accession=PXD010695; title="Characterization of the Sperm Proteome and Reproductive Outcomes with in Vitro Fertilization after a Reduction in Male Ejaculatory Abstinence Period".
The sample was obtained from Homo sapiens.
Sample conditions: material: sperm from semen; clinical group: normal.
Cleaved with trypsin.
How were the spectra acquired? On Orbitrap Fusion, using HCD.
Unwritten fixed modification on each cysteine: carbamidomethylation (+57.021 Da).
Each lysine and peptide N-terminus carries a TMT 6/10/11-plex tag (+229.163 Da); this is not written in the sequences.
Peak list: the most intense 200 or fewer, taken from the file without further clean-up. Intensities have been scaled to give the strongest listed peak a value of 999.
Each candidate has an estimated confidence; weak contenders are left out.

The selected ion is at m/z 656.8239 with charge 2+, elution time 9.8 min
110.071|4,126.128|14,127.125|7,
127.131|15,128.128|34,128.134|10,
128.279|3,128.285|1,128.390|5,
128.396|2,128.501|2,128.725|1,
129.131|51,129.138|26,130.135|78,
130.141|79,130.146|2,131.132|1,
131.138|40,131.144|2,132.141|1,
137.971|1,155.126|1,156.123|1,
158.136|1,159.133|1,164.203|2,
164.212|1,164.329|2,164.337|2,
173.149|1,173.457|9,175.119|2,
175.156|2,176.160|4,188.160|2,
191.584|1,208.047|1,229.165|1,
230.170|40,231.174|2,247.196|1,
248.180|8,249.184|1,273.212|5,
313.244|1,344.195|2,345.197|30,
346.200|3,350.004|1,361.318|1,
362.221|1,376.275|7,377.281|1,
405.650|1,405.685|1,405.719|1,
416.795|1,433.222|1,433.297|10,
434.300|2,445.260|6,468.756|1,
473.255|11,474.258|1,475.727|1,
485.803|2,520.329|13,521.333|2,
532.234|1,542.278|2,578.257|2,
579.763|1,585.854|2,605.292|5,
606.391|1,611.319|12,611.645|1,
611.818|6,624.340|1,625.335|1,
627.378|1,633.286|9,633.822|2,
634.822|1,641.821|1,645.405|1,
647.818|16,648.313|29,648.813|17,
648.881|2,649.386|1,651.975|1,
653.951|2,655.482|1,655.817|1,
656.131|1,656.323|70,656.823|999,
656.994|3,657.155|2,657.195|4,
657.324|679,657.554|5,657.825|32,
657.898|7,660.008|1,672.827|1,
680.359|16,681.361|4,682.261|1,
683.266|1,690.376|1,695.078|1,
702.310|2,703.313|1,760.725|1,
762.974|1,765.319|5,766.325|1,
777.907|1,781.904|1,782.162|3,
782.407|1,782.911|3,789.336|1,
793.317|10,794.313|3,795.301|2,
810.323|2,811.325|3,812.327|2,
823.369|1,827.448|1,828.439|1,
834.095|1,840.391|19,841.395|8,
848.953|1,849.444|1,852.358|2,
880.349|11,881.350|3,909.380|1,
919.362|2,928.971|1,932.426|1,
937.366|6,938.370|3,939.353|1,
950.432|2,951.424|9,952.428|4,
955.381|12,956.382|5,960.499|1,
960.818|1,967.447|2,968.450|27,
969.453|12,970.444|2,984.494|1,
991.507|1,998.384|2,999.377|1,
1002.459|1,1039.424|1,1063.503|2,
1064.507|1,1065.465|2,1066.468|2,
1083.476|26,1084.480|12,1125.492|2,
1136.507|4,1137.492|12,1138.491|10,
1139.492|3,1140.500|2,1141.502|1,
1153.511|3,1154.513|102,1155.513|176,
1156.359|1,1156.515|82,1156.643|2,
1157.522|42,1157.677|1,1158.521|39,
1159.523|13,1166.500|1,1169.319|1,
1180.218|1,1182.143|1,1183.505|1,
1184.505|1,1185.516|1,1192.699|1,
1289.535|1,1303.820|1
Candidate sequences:
1) DQCCSGK (high)
PTMs: only the fixed ones
Chemical formula: C46[13C]8H91N13[15N]2O18S2
Precursor mass error: +1.2 ppm
Share of listed intensity explained: 52%
Taxon: Homo sapiens
Neutral mass: 1311.633 Da
Stretches of unproven order: none
Peaks accounted for: y1 = 376.275; y2 = 433.297; y3 = 520.329; y4 = 680.359; y5 = 840.391; y6 = 968.450; b1 = 345.197; b2 = 473.255; b3 = 633.286; b4 = 793.317; b5 = 880.349; b6 = 937.366; y5-NH3 = 823.369; y6-H2O = 950.432; y6-NH3 = 951.424; y6-H2O^2+ = 475.727; b6-H2O = 919.362; a2 = 445.260; a3 = 605.292; a4 = 765.319; a5 = 852.358; a6 = 909.380; prec-H2O^2+ = 647.818; prec-NH3^2+ = 648.313; prec^2+ = 656.823; tag ion = 230.170; reporter = 126.128; reporter = 127.125; reporter = 127.131; reporter = 128.128; reporter = 128.134; reporter = 129.131; reporter = 129.138; reporter = 130.135; reporter = 130.141; reporter = 130.146; reporter = 131.132; reporter = 131.138; reporter = 131.144; reporter iso1 = 132.141; tag ion iso1 = 231.174; b1 iso1 = 346.200; y1 iso1 = 377.281; y2 iso1 = 434.300; b2 iso1 = 474.258; y3 iso1 = 521.333; prec-NH3^2+ iso1 = 648.813; y4 iso1 = 681.361; a4 iso1 = 766.325; y5 iso1 = 841.395; b5 iso1 = 881.350; b6 iso1 = 938.370; y6-NH3 iso1 = 952.428; y6 iso1 = 969.453